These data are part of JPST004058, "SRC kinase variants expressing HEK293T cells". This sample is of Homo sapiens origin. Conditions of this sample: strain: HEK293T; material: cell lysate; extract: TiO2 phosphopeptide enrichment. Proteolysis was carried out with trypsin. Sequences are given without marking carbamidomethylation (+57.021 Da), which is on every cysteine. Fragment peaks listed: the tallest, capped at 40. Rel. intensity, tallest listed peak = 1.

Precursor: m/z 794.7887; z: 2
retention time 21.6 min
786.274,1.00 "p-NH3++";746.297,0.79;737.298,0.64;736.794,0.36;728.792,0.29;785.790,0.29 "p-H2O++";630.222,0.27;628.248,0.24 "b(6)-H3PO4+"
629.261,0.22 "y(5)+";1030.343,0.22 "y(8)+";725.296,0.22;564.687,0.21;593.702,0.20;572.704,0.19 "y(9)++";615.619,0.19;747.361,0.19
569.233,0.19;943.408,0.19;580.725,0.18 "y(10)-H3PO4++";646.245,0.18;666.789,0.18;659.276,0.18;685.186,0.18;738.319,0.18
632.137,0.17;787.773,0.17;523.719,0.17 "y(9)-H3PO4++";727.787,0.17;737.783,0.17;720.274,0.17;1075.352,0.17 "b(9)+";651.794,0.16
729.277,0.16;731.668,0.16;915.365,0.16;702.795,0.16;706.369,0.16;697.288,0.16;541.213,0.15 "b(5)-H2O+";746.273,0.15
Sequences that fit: {"SGWNNS[Phospho]SFDDDHK": 0.65, "SGWNNSS[Phospho]FDDDHK": 0.30}
Same sequence; the site is what is uncertain.
Protein's organism: Homo sapiens; Observed mass: 1587.563 Da